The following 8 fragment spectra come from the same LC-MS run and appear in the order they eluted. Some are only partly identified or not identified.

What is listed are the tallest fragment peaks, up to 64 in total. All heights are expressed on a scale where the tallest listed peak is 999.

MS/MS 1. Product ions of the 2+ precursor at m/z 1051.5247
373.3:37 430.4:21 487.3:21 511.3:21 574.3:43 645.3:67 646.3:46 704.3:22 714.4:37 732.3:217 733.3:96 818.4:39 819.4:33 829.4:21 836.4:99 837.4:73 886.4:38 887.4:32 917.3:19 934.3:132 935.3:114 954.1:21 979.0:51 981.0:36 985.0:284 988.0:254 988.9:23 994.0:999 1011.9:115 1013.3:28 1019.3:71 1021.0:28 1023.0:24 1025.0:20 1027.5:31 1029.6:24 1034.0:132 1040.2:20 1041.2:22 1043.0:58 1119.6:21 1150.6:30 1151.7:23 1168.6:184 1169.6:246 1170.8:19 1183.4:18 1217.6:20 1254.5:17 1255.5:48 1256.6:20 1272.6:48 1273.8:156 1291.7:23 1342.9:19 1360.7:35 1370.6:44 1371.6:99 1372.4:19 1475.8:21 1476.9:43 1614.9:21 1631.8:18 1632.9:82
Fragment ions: 373.3 y3 +PTR, 934.3 y8, 1119.6 y10 +GQ, 1273.8 y12 +GP, 1370.6 y13 +P, 430.4 b2 +(tmt)-SL, 487.3 b3 +G, 574.3 b4 +S, 645.3 b5 +A, 732.3 b6 +S, 829.4 b7 +P, 886.4 b8 +G, 1168.6 b11 +PGQ, 1475.8 b14 +PPL, 836.4 y8-H3PO4, 511.3 y10-H3PO4^2+, 1255.5 y12-H2O, 1272.6 y13-H3PO4, 714.4 b6-H2O, 1150.6 b11-H2O, 1631.8 b16-H3PO4, 704.3 a6, 733.3 b6 isotope
Proposed peptide: (tmt)-SLGSASPGPGQPPLSS(ph)PTR
Est. probability: 80%
Other possibilities: (tmt)-SLGSASPGPGQPPLS(ph)SPTR 15%

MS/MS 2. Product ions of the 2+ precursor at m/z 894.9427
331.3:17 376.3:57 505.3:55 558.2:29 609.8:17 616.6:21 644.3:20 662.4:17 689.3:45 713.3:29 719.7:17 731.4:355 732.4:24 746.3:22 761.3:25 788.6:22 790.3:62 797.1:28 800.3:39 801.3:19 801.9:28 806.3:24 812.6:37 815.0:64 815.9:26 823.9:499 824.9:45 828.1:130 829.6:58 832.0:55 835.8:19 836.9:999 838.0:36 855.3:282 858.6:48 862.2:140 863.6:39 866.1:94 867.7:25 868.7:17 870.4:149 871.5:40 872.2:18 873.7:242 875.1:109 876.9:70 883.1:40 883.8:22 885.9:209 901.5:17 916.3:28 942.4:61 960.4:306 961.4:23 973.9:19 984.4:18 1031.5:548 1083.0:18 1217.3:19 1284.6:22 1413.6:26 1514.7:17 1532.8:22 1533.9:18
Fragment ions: 376.3 y1 +K(tmt), 505.3 y2 +E, 731.4 y4 +PE, 558.2 b3 +(tmt)-TLN, 689.3 b4 +M, 790.3 b5 +T, 1284.6 b9, 1413.6 b10 +E, 713.3 y4-H2O, 800.3 y5-H3PO4, 901.5 y6-H3PO4, 960.4 b7-H3PO4, 885.9 precursor-H2O^2+, 732.4 y4 isotope, 801.3 y5-H3PO4 isotope, 961.4 b7-H3PO4 isotope
Proposed peptide: (tmt)-TLNMTTS(ph)PEEK(tmt)
Est. probability: 85%
Other possibilities: (tmt)-TLNMTT(ph)SPEEK(tmt) 10%; (tmt)-TLNMT(ph)TSPEEK(tmt) 5%
Order not shown by the fragments: T1-N3, T6-S7, P8-E9

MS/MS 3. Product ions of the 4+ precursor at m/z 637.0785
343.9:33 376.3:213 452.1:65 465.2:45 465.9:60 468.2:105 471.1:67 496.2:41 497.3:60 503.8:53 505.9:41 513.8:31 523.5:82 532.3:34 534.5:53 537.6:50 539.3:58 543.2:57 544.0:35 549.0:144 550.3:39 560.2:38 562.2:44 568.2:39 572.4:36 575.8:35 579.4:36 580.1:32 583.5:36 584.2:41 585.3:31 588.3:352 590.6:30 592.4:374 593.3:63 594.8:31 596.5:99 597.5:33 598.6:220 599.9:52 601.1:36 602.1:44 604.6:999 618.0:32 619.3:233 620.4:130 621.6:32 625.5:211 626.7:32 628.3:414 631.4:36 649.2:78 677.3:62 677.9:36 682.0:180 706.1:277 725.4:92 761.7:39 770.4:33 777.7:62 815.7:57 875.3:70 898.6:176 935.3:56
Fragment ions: 376.3 y1 +K(tmt), 549.0 y5^2+, 592.4 y6^2+ +S, 706.1 y9^2+ +GGI, 631.4 b3 +(tmt)-NWT, 875.3 b5 +ED, 625.5 b9^2+, 682.0 b10^2+ +I, 725.4 b11^2+ +S, 628.3 y8-H3PO4^2+
Proposed peptide: (tmt)-NWTEDMEGGISS(ph)PVK(tmt)K(tmt)
Est. probability: 98%
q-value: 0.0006; Order not shown by the fragments: N1-T3, E4-D5, M6-E7, S12-K15

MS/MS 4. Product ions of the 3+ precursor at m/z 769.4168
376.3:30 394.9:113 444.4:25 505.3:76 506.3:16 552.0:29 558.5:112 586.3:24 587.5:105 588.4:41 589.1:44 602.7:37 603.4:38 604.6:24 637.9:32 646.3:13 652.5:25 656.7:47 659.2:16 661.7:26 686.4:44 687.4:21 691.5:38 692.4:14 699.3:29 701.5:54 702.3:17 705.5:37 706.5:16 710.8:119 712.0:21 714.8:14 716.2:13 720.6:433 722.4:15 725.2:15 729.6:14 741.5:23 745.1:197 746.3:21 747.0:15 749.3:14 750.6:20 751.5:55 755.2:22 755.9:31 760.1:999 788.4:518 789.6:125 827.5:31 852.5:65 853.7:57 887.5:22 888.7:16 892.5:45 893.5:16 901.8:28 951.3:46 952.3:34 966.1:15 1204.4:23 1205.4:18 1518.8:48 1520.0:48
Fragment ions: 376.3 y1 +K(tmt), 505.3 y2 +E, 788.4 y5 +PSV, 394.9 y5^2+, 887.5 y6 +V, 444.4 y6^2+, 552.0 y8^2+ +SQ, 699.3 b4, 827.5 b5 +Q, 1204.4 b8 +S(ph)PI, 602.7 b8^2+, 1518.8 b11 +SQV, 760.1 b11^2+, 587.5 y3-NH3, 661.7 b10-H3PO4^2+, 701.5 b10-H2O^2+, 892.5 b14-H2O^2+, 558.5 a3, 710.8 b11-H3PO4^2+ or b10^2+, 506.3 y2 isotope, 588.4 y3-NH3 isotope, 1205.4 b8 isotope, 1520.0 b11 isotope
Proposed peptide: (tmt)-NEIIQS(ph)PISQVPSVEK(tmt)
Est. probability: 98%
Order not shown by the fragments: N1-I4, S6-I8, S9-Q10, P12-V14

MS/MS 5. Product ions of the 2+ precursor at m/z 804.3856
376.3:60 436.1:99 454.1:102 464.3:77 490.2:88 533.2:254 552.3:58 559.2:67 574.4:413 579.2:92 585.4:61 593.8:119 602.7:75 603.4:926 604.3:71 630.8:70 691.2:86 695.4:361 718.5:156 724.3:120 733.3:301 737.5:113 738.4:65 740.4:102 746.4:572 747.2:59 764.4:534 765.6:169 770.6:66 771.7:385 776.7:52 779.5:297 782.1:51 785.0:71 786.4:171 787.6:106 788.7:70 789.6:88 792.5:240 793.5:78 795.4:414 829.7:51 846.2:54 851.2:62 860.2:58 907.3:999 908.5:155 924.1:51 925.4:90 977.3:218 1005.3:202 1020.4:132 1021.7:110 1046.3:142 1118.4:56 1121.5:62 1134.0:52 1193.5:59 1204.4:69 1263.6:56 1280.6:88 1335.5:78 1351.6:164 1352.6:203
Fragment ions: 490.2 y4, 603.4 y5 +L, 718.5 y6 +D, 977.3 y8 +MQ, 464.3 b2 +(tmt)-SF, 1005.3 b6, 1118.4 b7 +L, 585.4 y5-H2O, 1046.3 y9-H3PO4, 1193.5 y10-H3PO4, 533.2 b3-H3PO4, 792.5 b5-H3PO4, 907.3 b6-H3PO4, 1020.4 b7-H3PO4, 1121.5 b8-H3PO4, 1335.5 b10-H3PO4, 436.1 a2, 795.4 precursor-H2O^2+, 604.3 y5 isotope, 793.5 b5-H3PO4 isotope
Proposed peptide: (tmt)-SFS(ph)MQDLTTIR
Est. probability: 99%
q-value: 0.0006; Order not shown by the fragments: S1-F2, M4-Q5, T8-R11

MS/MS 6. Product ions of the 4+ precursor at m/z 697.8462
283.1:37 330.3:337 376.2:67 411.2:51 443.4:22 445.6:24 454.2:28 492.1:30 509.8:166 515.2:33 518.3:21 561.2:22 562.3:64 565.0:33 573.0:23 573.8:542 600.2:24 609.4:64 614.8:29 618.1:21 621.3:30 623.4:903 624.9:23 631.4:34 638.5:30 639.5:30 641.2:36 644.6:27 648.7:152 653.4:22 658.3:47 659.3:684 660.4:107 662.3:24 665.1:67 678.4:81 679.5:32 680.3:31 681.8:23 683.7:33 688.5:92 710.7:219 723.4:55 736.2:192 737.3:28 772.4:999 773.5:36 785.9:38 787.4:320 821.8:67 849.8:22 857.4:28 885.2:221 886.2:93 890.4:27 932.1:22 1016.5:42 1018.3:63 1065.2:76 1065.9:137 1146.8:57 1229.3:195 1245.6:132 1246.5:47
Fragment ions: 376.2 y1 +K(tmt), 562.3 y2 +W, 659.3 y3 +P, 330.3 y3^2+, 688.5 y10^2+, 772.4 y12^2+ +PA, 821.8 y13^2+ +V, 621.3 b3 +(tmt)-EFD, 736.2 b4 +D, 890.4 b6 +PG, 1018.3 b7 +Q, 509.8 b7^2+, 573.8 b8^2+ +Q, 1245.6 b9 +V, 623.4 b9^2+, 1065.9 b18^2+, 723.4 y12-H3PO4^2+, 660.4 y3 isotope, 737.3 b4 isotope, 1246.5 b9 isotope
Proposed peptide: (tmt)-EFDDPGQQVPAS(ph)PQGPAVPWK(tmt)
Est. probability: 99%
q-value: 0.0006; Order not shown by the fragments: E1-D3, P5-G6, P10-A11, S12-V18

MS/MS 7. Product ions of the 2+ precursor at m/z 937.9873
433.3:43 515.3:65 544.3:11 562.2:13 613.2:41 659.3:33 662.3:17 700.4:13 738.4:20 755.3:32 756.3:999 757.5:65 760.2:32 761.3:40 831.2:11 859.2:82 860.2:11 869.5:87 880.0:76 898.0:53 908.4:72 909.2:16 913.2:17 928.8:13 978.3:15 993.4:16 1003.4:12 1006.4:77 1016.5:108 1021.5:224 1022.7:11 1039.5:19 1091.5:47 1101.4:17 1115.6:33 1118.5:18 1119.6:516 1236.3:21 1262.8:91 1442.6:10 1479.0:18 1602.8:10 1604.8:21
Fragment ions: 433.3 y2 +GK(tmt), 562.2 y3 +E, 659.3 y4 +P, 756.3 y5 +P, 869.5 y6 +I, 1016.5 y7 +F, 1115.6 y8 +V, 1262.8 y9 +F, 613.2 b3 +(tmt)-S(ph)TD, 760.2 b4 +F, 859.2 b5 +V, 1006.4 b6 +F, 1119.6 b7 +I, 1442.6 b10 +PPE, 515.3 b3-H3PO4, 662.3 b4-H3PO4, 761.3 b5-H3PO4, 908.4 b6-H3PO4, 1021.5 b7-H3PO4, 1118.5 b8-H3PO4, 1091.5 a7, 757.5 y5 isotope, 860.2 b5 isotope, 909.2 b6-H3PO4 isotope, 1022.7 b7-H3PO4 isotope
Proposed peptide: (tmt)-S(ph)TDFVFIPPEGK(tmt)
Est. probability: 80%
Other possibilities: (tmt)-ST(ph)DFVFIPPEGK(tmt) 20%

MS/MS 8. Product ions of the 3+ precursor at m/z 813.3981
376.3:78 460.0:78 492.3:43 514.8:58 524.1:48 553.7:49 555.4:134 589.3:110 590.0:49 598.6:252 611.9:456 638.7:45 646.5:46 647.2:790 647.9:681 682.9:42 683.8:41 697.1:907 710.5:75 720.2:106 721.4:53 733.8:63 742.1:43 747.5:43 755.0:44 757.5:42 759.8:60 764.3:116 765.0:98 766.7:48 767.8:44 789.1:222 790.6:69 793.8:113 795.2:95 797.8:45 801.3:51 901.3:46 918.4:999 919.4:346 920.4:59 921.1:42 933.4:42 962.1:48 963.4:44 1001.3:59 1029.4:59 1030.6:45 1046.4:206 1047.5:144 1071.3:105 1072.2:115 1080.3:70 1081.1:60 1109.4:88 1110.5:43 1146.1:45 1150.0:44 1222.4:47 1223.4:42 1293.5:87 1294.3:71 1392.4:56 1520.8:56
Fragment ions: 720.2 y6, 918.4 y8 +PT, 1046.4 y9 +Q, 492.3 b2 +(tmt)-VY, 1109.4 b7, 555.4 b7^2+, 1222.4 b8 +L, 611.9 b8^2+, 1293.5 b9 +A, 647.2 b9^2+, 697.1 b10^2+ +V, 1029.4 y9-NH3, 598.6 b9-H3PO4^2+, 721.4 y6 isotope, 919.4 y8 isotope, 1030.6 y9-NH3 isotope, 1047.5 y9 isotope, 1110.5 b7 isotope, 1223.4 b8 isotope, 1294.3 b9 isotope
Proposed peptide: (tmt)-VYSSS(ph)EFLAVQPTPTFAER
Est. probability: 55%
Other possibilities: (tmt)-VYSS(ph)SEFLAVQPTPTFAER 15%; (tmt)-VYS(ph)SSEFLAVQPTPTFAER 15%

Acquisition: Sample: Homo sapiens. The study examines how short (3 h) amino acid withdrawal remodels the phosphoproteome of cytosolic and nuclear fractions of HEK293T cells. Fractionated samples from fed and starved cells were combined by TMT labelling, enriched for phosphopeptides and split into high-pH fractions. Sample conditions: strain: HEK293T; material: cells; extract: phosphopeptide enrichment (Fe-NTA); fraction: 6. The peptides result from digestion with trypsin. Mass spectrometer: Orbitrap Fusion Lumos. Fragmentation method: CID. Fragment masses are of low resolution, good to about 0.5 m/z.